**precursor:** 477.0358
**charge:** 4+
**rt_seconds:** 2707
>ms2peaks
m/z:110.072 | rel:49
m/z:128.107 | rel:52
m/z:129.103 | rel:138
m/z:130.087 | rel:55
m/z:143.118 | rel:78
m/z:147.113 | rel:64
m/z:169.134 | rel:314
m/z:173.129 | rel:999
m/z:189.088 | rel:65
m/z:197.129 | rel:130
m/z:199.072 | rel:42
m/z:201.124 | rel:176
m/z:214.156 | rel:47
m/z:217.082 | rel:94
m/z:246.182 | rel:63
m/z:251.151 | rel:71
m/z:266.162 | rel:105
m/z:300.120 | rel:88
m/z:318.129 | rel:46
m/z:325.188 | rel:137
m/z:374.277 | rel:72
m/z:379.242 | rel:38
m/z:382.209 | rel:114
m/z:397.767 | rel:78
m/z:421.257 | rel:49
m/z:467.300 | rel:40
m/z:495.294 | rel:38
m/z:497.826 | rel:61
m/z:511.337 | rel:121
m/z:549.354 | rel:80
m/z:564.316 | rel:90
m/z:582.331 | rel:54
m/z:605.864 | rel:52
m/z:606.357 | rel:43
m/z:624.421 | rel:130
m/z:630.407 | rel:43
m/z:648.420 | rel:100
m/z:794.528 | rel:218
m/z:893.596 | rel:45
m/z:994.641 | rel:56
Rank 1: SLPVQGLSETVGILHKVK
How sure: 0.99
Competing matches: none found
PTMs: none
Molecular formula: C86H149N23O25
Protein match: GRAM domain-containing protein 2B (GRAMD2B, Q96HH9)
Protein positions: 319-336
Species: Homo sapiens
Annotated peaks:
immonium H: 110.072
y1-H2O: 129.103
y1-NH3: 130.087
y1: 147.113
internal PV-CO: 169.134
a2: 173.129
internal SE-CO: 189.088
internal PV: 197.129
internal SE-H2O: 199.072
b2: 201.124
internal SE: 217.082
y2: 246.182
internal LH: 251.151
internal HK: 266.162
internal SET-H2O: 300.120
internal SET: 318.129
internal PVQ: 325.188
y3: 374.277
internal PVQG: 382.209
y7++: 397.767
internal GILH: 421.257
internal PVQGL: 495.294
y9++: 497.826
y4: 511.337
b6-H2O: 564.316
b6: 582.331
y11++: 605.864
y5: 624.421
y7: 794.528
y8: 893.596
y9: 994.641

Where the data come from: Source organism: Homo sapiens. Digestion: trypsin. The experiment used HCD for fragmentation.